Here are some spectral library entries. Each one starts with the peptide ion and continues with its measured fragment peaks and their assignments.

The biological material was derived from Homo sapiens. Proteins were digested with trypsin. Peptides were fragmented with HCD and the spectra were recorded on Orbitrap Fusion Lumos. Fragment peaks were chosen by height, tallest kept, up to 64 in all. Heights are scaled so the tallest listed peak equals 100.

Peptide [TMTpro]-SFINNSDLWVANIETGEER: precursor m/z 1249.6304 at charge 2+
138.055	7	?
138.902	2	?
175.119	6	y1
178.400	3	?
178.403	7	?
178.409	100	?
204.086	3	?
230.170	5	?
232.177	1	?
274.092	2	?
304.161	9	y2
305.214	4	cleaved tag
364.251	2	a1
392.247	14	b1
451.321	2	?
490.226	3	y4
511.320	4	a2
521.305	3	b2-H2O
539.315	15	b2
591.273	10	y5
624.403	3	a3
652.399	11	b3
683.385	2	?
720.316	3	y6
766.442	6	b4
833.399	4	y7
880.484	4	b5
947.443	6	y8
967.516	2	b6
1018.479	12	y9
1054.515	2	?
1065.515	2	b7-NH3
1082.544	15	b7
1117.547	9	y10
1195.629	9	b8
1233.107	2	?
1241.125	5	precursor-NH3^2
1241.618	17	?
1303.624	5	y11
1304.630	9	?
1353.708	3	a9
1354.715	3	a9 iso1
1364.685	2	b9-NH3
1381.705	6	b9
1382.708	6	b9 iso1
1416.711	15	y12
1417.714	20	y12 iso1
1480.776	4	b10
1481.781	5	b10 iso1
1531.741	4	y13
1532.739	4	y13 iso1
1551.808	3	b11
1618.770	4	y14
1619.771	4	y14 iso1
1665.846	2	b12
1732.812	2	y15
1733.812	6	?
1821.404	4	?
1830.828	2	?
1846.858	4	y16
1847.859	10	?
1886.175	3	?
1959.939	2	y17
1960.941	3	y17 iso1
Confidence: near certain

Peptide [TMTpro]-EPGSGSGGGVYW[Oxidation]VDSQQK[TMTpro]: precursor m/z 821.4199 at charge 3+
136.076	21	imm. Y
175.087	49	?
178.406	100	?
178.412	42	?
178.416	5	?
230.170	6	?
274.155	10	internal W[Oxidation]V-CO
302.150	6	internal W[Oxidation]V
305.214	6	cleaved tag
338.150	9	internal YW[Oxidation]-CO
345.217	4	?
349.118	11	?
366.145	19	internal YW[Oxidation]
388.288	4	?
406.262	4	a1
417.177	6	internal W[Oxidation]VD
429.717	5	?
434.257	58	b1
451.320	52	y1
458.229	4	?
467.235	4	?
486.739	12	?
495.745	16	?
522.277	4	?
531.280	4	?
545.279	9	?
557.231	8	?
561.367	5	y2-H2O
562.352	12	y2-NH3
579.378	36	y2
588.331	4	b3
628.306	6	?
656.299	8	?
675.364	8	b4
690.411	9	y3-NH3
707.438	10	y3
722.365	11	?
730.422	4	?
732.384	8	b5
793.440	7	?
794.469	27	y4
812.456	6	?
819.361	9	?
819.418	9	b6
876.436	5	b7
891.485	5	y5-H2O
892.472	10	y5-NH3
909.496	50	y5
933.459	8	b8
990.480	49	b9
1008.564	22	y6
1021.436	4	?
1061.554	13	a10
1071.537	4	b10-H2O
1089.548	57	b10
1210.639	12	y7
1224.617	5	a11
1252.612	56	b11
1373.704	6	y8
1454.686	8	b12
1481.809	4	?
1486.821	4	?
1487.820	4	?
1821.836	6	?
Confidence: very likely